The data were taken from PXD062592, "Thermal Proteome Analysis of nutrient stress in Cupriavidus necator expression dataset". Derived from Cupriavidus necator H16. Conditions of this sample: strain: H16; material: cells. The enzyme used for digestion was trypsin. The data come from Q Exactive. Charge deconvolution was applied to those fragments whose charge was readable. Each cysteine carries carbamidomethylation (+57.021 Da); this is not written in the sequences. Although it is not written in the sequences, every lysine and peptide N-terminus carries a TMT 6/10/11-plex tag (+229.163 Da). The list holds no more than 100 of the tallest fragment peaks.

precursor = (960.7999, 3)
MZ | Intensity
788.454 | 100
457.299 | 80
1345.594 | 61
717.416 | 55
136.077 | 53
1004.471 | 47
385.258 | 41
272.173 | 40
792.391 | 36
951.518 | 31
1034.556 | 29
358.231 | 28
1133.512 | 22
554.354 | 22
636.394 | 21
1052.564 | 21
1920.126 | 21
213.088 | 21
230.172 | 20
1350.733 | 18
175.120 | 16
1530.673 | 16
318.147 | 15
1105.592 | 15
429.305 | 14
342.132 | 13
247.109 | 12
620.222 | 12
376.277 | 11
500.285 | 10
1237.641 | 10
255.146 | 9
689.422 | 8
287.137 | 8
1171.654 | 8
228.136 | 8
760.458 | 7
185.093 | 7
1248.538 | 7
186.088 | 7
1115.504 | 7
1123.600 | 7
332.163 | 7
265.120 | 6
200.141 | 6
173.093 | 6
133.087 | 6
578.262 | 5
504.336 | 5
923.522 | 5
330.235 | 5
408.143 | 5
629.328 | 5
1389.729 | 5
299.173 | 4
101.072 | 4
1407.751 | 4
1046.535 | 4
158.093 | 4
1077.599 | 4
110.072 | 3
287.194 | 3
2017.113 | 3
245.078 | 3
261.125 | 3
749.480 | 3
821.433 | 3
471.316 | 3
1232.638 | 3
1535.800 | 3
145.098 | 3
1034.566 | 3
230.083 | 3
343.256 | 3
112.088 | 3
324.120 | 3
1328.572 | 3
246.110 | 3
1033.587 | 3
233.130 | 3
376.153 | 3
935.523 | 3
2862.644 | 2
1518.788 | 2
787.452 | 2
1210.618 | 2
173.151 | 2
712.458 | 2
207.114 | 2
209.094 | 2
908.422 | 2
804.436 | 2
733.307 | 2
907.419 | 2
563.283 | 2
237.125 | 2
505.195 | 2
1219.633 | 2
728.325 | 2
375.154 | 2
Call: GAVPYAYTANLGQPDEPDYEDIPR
Reliability: 0.99
Modified residues: only the fixed ones
Molecular formula: C126[13C]4H191N30[15N]O43
Error: -1.3 ppm
Share of listed intensity explained: 86%
From protein: Argininosuccinate synthase (argG, Q0JY61)
Species: Cupriavidus necator
Peak annotations:
101.072: immonium Q
112.088: immonium R-NH3
136.077: immonium Y
145.098: int TA-CO
158.093: y1-NH3
173.093: int TA
175.120: y1
185.093: int PD-CO
186.088: int AN
200.141: int NL-CO
213.088: int PD
228.136: int NL
230.172: intact tag
233.130: int PY-CO
237.125: int YT-CO
245.078: int DE
247.109: int YT-H2O
255.146: y2-NH3
261.125: int PY
265.120: int YT
272.173: y2
287.137: int TAN
287.194: b1
299.173: int ANL
324.120: int PDE-H2O
330.235: a2
332.163: int PYA
342.132: int PDE
358.231: b2
376.153: int PDY
385.258: y3
408.143: int DYE
429.305: a3
457.299: b3
500.285: y4
505.195: int EPDY
554.354: b4
620.222: int PDYED
629.328: y5
689.422: a5
717.416: b5
728.325: y12-H2O(2+)
733.307: int PDYEDI
760.458: a6
788.454: b6
792.391: y6
907.419: y7
908.422: y7+i
923.522: a7
951.518: b7
1004.471: y8
1034.556: b8-H2O
1052.564: b8
1105.592: b9-H2O
1115.504: y9-H2O
1123.600: b9
1133.512: y9
1219.633: b10-H2O
1237.641: b10
1248.538: y10
1328.572: y11-NH3
1345.594: y11
1350.733: b11
1389.729: b12-H2O
1407.751: b12
1518.788: b13-NH3
1530.673: y13
1535.800: b13